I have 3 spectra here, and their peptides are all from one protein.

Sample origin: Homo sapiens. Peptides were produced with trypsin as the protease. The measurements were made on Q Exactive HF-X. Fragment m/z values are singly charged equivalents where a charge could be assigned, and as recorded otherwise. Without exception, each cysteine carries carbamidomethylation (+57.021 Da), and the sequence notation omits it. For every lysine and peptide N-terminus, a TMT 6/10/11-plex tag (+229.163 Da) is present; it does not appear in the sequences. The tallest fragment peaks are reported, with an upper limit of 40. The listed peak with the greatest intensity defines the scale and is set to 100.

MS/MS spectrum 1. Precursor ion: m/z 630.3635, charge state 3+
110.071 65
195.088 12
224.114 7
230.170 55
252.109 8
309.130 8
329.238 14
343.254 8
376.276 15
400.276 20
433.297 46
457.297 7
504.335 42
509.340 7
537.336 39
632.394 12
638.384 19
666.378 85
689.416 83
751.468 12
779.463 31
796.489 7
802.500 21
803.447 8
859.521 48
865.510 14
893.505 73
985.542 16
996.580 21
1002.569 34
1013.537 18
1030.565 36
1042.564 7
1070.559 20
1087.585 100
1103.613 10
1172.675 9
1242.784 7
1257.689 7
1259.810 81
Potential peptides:
1. VAHEINHGIGQAGK, 0.99
Labelled peaks:
110.071 65 immonium H
195.088 12 HG internal
224.114 7 NH-CO internal
230.170 55 tag ion
252.109 8 NH internal
309.130 8 NHG internal
329.238 14 b1
343.254 8 ?
376.276 15 y1
400.276 20 b2
433.297 46 y2
457.297 7 ?
504.335 42 y3
509.340 7 a3
537.336 39 b3
632.394 12 y4
638.384 19 a4
666.378 85 b4
689.416 83 y5
751.468 12 a5
779.463 31 b5
796.489 7 ?
802.500 21 y6
803.447 8 ?
859.521 48 y7
865.510 14 a6
893.505 73 b6
985.542 16 ?
996.580 21 y8
1002.569 34 a7
1013.537 18 b7-NH3
1030.565 36 b7
1042.564 7 ?
1070.559 20 b8-NH3
1087.585 100 b8
1103.613 10 ?
1172.675 9 ?
1242.784 7 ?
1257.689 7 b10
1259.810 81 ?

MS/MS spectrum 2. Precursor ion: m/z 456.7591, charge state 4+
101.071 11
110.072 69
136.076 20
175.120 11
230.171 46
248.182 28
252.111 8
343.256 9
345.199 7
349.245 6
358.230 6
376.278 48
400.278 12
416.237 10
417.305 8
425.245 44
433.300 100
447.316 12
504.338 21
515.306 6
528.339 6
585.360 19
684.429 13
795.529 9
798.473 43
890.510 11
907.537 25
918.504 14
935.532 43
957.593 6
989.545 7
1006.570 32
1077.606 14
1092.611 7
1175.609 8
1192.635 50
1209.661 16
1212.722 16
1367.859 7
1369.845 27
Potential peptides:
1. LGQGVNHAADQAGK, 0.99
Labelled peaks:
101.071 11 immonium Q
110.072 69 immonium H
136.076 20 ?
175.120 11 ?
230.171 46 tag ion
248.182 28 ?
252.111 8 NH internal
343.256 9 b1
345.199 7 ?
349.245 6 ?
358.230 6 ?
376.278 48 y1
400.278 12 b2
416.237 10 ?
417.305 8 ?
425.245 44 ?
433.300 100 y2
447.316 12 ?
504.338 21 y3
515.306 6 ?
528.339 6 b3
585.360 19 b4
684.429 13 b5
795.529 9 ?
798.473 43 b6
890.510 11 ?
907.537 25 a7
918.504 14 b7-NH3
935.532 43 b7
957.593 6 ?
989.545 7 b8-NH3
1006.570 32 b8
1077.606 14 b9
1092.611 7 ?
1175.609 8 b10-NH3
1192.635 50 b10
1209.661 16 ?
1212.722 16 ?
1367.859 7 ?
1369.845 27 ?

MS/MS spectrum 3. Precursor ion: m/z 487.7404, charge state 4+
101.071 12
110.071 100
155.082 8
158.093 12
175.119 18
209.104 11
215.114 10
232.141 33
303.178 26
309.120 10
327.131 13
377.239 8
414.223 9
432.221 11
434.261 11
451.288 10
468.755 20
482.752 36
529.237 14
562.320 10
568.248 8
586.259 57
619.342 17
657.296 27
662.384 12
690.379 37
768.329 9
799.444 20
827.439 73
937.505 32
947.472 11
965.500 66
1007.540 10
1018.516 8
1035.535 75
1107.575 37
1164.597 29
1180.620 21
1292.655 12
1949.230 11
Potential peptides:
1. FGQGVDNAAGQAGNEAGR, 0.99
Labelled peaks:
101.071 12 immonium Q
110.071 100 ?
155.082 8 ?
158.093 12 y1-NH3
175.119 18 y1
209.104 11 ?
215.114 10 y2-NH3
232.141 33 y2
303.178 26 y3
309.120 10 ?
327.131 13 ?
377.239 8 b1
414.223 9 ?
432.221 11 y4
434.261 11 b2
451.288 10 ?
468.755 20 ?
482.752 36 ?
529.237 14 y5-NH3
562.320 10 b3
568.248 8 ?
586.259 57 y6-NH3
619.342 17 b4
657.296 27 y7-NH3
662.384 12 ?
690.379 37 ?
768.329 9 ?
799.444 20 ?
827.439 73 ?
937.505 32 ?
947.472 11 b7
965.500 66 ?
1007.540 10 ?
1018.516 8 b8
1035.535 75 ?
1107.575 37 ?
1164.597 29 ?
1180.620 21 ?
1292.655 12 ?
1949.230 11 ?

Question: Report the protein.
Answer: Suprabasin (SBSN, Q6UWP8).

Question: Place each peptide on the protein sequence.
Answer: VAHEINHGIGQAGK (97-110), FGQGVDNAAGQAGNEAGR (152-169), LGQGVNHAADQAGK (494-507).

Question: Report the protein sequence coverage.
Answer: They cover 46 of 590 residues (8%).